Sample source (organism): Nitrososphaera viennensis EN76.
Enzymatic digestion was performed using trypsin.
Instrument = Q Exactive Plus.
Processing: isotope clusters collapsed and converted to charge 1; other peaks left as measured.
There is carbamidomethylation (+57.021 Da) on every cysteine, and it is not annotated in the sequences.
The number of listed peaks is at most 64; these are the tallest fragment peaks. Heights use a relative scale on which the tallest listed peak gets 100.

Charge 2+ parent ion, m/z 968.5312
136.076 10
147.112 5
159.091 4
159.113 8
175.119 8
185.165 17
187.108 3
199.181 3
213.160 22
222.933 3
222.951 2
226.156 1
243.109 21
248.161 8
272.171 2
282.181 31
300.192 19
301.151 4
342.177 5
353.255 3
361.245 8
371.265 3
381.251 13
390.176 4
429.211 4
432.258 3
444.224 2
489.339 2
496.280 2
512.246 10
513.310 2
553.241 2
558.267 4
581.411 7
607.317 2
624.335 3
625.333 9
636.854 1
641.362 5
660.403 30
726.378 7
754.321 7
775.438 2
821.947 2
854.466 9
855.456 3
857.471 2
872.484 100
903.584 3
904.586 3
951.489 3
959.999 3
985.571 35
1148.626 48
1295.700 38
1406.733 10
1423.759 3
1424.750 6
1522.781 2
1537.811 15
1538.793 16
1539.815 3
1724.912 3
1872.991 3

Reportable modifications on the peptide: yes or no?
No reportable modification.

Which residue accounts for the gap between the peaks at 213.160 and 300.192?
Delta = 87.032; match: serine (S) (residue mass 87.032).

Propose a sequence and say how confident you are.
VLSVNQFYLPDGNKLTK
Certainty: very strong

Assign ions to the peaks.
147.112 = y1+ +K; 248.161 = y2+ +T; 361.245 = y3+ +L; 489.339 = y4+ +K; 660.403 = y6+ +GN; 775.438 = y7+ +D; 872.484 = y8+ +P; 985.571 = y9+ +L; 1148.626 = y10+ +Y; 1295.700 = y11+ +F; 1423.759 = y12+ +Q; 1537.811 = y13+ +N; 213.160 = b2+ +VL; 300.192 = b3+ +S; 641.362 = b6+ +VNQ; 951.489 = b8+ +FY; 854.466 = y8-H2O+; 855.456 = y8-NH3+; 1406.733 = y12-NH3+; 282.181 = b3-H2O+; 381.251 = b4-H2O+; 496.280 = b5-NH3+; 624.335 = b6-NH3+; 185.165 = a2+; 159.113 = SV-CO internal; 187.108 = SV internal; 243.109 = NQ internal; 301.151 = SVN internal; 342.177 = VNQ internal; 390.176 = NQF internal; 429.211 = SVNQ internal; 512.246 = PDGNK internal; 553.241 = NQFY internal; 625.333 = PDGNKL internal; 136.076 = immonium Y

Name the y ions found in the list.
y1, y2, y3, y4, y6, y7, y8, y9, y10, y11, y12 and y13.

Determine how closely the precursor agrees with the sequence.
With a calculated m/z of 968.5306, the error comes to +0.7 ppm.

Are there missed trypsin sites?
missed=1; after K14.

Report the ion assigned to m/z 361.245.
That peak, m/z 361.245, is y3+: the last 3 residues (LTK), charge 1+.